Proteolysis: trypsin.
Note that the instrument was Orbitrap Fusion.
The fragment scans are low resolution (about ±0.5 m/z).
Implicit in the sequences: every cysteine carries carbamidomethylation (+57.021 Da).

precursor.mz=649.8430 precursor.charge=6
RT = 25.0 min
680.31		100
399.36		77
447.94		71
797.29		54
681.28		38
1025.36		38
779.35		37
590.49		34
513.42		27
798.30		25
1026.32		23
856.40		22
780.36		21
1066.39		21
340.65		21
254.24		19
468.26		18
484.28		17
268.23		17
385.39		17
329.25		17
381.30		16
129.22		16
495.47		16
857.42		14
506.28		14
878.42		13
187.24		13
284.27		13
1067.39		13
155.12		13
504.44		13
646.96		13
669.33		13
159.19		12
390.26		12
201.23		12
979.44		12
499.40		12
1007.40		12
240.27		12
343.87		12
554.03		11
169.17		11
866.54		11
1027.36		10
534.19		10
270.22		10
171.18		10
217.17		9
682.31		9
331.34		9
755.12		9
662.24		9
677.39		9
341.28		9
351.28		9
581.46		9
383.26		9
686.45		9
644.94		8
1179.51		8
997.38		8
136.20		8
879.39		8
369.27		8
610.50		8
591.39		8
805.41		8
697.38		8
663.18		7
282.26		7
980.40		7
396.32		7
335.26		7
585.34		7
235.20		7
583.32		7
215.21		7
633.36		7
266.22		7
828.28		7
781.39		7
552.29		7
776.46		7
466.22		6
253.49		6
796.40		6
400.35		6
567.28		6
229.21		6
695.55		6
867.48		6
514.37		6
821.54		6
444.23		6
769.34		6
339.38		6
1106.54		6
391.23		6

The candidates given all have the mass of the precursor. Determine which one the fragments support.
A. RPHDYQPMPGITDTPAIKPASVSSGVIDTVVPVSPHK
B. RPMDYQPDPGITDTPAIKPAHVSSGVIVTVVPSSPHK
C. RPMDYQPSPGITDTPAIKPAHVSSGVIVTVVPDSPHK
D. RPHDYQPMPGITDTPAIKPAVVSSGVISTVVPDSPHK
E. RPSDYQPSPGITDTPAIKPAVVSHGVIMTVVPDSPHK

Choice D, RPHDYQPMPGITDTPAIKPAVVSSGVISTVVPDSPHK. How many b and y ions match? 24 for A, 14 for B, 19 for C, 32 for D and 18 for E.

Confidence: 99%
Labelled peaks:
immonium Y 136.20
b2 254.24
y2-H2O 266.22
y2 284.27
b5^2 335.26
y6^2 340.65
y3 381.30
y7^2 or b6-H2O^2 390.26
b6^2 399.36
b7^2 447.94
y4 468.26
b4 506.28
b8^2 513.42
y5 583.32
b10^2 or y11^2 590.49
y6-H2O 662.24
b5 669.33
y6 680.31
y6 isotope 681.28
b12^2 697.38
a6 769.34
y7 779.35
y7 isotope 780.36
b6 797.29
b6 isotope 798.30
y8 878.42
y8 isotope 879.39
y9 979.44
y9 isotope 980.40
b8-H2O 1007.40
b8 1025.36
b8 isotope 1026.32
y10 1066.39
y10 isotope 1067.39
y11 or b10 1179.51